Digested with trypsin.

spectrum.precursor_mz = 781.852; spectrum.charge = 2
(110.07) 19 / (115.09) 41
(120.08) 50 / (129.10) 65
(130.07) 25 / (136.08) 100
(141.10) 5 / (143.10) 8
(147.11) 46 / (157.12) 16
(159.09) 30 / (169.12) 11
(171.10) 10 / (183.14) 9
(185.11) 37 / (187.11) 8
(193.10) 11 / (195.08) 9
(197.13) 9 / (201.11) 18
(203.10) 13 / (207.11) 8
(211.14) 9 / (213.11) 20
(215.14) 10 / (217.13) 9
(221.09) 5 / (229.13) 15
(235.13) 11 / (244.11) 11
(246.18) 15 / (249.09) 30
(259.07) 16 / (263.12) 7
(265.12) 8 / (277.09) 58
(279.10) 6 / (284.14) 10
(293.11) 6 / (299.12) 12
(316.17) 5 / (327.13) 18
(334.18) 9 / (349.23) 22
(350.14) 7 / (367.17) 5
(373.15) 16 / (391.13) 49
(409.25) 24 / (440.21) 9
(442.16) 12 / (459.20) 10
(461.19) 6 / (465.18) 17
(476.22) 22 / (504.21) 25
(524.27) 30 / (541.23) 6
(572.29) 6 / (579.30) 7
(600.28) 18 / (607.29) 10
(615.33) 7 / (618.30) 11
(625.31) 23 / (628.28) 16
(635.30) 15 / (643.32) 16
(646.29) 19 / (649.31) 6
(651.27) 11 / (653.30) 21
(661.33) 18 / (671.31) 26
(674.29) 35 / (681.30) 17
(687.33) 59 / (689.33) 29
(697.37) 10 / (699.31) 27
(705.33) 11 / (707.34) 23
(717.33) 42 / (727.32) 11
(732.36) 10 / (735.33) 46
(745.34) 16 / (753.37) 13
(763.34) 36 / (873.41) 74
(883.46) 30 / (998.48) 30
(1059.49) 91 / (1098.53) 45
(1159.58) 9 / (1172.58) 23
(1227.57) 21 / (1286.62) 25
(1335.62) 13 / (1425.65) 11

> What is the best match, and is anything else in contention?
M(ox)ENIWWYDYVK
Conf.: almost certain
Not ruled out: none

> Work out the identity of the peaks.
136.08 imm(Y) | 1059.49 y7 | 873.41 y6 | 687.33 y5 | 277.09 b2 | 391.13 b3 | 147.11 y1 | 159.09 imm(W) | 524.27 y4 | 504.21 b4 | 1286.62 y9 | 409.25 y3 | 1172.58 y8 | 476.22 a4 | 327.13 b3-CH4SO | 465.18 int(WYD) | 259.07 b2-H2O | 246.18 y2 | 635.30 y9-NH3^2 | 442.16 int(YDY) | 440.21 b4-CH4SO | 541.23 int(YDYV)